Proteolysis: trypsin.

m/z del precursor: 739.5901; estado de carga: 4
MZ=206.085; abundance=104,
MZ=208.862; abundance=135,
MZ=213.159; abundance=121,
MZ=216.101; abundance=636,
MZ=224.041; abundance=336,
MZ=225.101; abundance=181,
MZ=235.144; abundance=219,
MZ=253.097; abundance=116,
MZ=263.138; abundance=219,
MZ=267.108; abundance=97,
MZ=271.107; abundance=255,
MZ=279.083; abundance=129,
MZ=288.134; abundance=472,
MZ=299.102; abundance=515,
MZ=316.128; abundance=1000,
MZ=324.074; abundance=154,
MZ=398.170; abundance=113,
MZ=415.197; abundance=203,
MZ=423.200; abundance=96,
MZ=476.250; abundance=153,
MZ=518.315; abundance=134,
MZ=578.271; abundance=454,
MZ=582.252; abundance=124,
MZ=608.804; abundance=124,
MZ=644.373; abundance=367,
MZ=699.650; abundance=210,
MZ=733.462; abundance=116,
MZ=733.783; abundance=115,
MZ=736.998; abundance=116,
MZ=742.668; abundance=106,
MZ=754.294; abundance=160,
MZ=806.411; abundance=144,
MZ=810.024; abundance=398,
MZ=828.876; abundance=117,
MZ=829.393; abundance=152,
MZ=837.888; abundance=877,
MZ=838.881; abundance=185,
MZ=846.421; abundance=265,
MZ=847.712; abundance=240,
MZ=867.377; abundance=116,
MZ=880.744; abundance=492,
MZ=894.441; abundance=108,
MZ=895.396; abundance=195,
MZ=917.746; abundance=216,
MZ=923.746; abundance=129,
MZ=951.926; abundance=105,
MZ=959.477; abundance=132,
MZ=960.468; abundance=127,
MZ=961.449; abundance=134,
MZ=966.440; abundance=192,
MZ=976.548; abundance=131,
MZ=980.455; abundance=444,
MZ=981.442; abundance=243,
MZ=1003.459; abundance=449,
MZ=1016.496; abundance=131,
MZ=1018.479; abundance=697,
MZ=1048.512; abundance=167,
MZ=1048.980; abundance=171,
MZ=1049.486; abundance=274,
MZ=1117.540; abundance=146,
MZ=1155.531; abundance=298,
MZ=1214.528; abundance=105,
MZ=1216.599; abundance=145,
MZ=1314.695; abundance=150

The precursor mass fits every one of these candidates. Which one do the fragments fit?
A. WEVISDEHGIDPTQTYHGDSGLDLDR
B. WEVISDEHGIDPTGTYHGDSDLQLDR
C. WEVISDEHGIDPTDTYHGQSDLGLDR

Option: B; peptide: WEVISDEHGIDPTGTYHGDSDLQLDR. Matched b and y ions per candidate: 13 for A, 19 for B and 14 for C.

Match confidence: 99%
Marked peaks: 644.37 -> y5, 846.42 -> y7, 961.45 -> y8, 1018.48 -> y9, 1155.53 -> y10, 578.27 -> y10²⁺, 837.89 -> y15²⁺, 895.40 -> y16²⁺, 951.93 -> y17²⁺, 980.46 -> y18²⁺, 1048.98 -> y19²⁺, 699.65 -> y19³⁺, 742.67 -> y20³⁺, 1214.53 -> y22²⁺, 810.02 -> y22³⁺, 847.71 -> y23³⁺, 880.74 -> y24³⁺, 923.75 -> y25³⁺, 316.13 -> b2, 415.20 -> b3, 829.39 -> y7-NH3, 828.88 -> y15-H2O²⁺, 288.13 -> a2, 213.16 -> internal VI, 267.11 -> internal EH, 423.20 -> internal HGID, 1049.49 -> y19²⁺ 13C